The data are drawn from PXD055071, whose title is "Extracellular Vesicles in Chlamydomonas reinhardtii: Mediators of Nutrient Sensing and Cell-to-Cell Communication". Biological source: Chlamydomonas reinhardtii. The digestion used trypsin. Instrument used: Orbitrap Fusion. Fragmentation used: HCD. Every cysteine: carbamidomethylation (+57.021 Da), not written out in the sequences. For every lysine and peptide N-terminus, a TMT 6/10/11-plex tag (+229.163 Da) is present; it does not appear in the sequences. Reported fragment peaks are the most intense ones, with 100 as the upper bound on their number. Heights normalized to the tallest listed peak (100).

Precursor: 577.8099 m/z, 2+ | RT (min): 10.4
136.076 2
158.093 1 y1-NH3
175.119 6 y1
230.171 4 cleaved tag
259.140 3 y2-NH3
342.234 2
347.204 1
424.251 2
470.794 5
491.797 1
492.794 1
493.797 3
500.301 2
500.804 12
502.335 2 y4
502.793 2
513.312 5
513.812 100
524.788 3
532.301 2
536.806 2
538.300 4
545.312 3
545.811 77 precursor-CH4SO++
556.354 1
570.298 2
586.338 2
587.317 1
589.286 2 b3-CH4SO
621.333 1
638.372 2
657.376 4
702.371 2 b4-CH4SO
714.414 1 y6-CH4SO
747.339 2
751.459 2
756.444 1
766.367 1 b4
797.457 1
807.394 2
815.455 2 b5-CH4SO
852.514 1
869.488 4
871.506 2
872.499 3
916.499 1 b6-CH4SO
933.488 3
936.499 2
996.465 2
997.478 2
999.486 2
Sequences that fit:
1. M[+15.9949]M[+15.9949]EIITR [high]
Modifications: oxidation on M1 and oxidation on M2
Elemental formula: C45[13C]4H88N11[15N]O15S2
Calculated mass: 1153.6038 Da
Intensity explained: 34%
Protein: Small ribosomal subunit protein eS1 (CHLREDRAFT_168484, A8HS48)
Location: 168-174
Neutral mass: 1153.605 Da
Order taken from the database: M1-E3, I5-T6